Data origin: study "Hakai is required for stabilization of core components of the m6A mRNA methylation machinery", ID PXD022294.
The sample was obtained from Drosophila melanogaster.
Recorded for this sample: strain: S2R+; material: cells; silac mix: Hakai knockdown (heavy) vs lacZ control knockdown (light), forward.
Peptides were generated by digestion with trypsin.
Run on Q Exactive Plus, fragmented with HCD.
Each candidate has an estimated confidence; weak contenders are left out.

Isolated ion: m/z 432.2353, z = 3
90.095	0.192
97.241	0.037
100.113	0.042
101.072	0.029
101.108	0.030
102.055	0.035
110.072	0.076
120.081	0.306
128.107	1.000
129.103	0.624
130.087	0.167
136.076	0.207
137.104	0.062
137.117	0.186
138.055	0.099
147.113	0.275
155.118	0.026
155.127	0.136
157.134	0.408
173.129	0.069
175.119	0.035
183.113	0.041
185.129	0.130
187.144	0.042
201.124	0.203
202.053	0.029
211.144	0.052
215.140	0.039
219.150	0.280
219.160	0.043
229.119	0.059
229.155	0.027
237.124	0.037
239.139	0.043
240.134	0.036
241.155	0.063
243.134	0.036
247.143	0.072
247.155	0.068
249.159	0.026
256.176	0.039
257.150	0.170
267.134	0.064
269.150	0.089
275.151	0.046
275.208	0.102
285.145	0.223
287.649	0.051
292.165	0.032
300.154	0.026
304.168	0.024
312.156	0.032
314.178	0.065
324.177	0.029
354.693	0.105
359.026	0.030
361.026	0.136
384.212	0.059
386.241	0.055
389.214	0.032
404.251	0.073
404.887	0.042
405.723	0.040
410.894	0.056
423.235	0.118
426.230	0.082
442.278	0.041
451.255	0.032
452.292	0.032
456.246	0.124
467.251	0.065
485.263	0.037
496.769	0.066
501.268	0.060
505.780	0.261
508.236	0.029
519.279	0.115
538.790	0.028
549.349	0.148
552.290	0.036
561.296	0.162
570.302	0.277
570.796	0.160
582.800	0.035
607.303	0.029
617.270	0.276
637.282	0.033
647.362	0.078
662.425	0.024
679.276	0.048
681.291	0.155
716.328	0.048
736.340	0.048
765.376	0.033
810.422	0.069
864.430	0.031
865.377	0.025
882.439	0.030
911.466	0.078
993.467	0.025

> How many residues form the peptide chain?
Residue count: 10.

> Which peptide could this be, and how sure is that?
{"[Acetyl]-IEVTYKDEKK": 0.90}

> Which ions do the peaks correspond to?
- immonium K, 101.108
- immonium E, 102.055
- a1, 128.107
- y1-18, 129.103
- y1-17, 130.087
- immonium Y, 136.076
- y1, 147.113
- a2, 257.150
- b2-18, 267.134
- y2, 275.208
- b2, 285.145
- b3, 384.212
- y3-18, 386.241
- y3, 404.251
- y6^2+, 405.723
- p-18^3+, 426.230
- y7^2+, 456.246
- b4-18, 467.251
- b4, 485.263
- y4-18, 501.268
- y8^2+, 505.780
- y4, 519.279
- y9-18^2+, 561.296
- y9^2+, 570.302

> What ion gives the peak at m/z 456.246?
m/z 456.246 is y7^2+: the last 7 residues (TYKDEKK), charge 2+.

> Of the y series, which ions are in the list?
y1, y2, y3, y4, y6, y7, y8 and y9.

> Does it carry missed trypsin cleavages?
Count: 2. Location: after K6 and K9.

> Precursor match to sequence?
The m/z should be 432.2345 in theory, so the error is +1.9 ppm.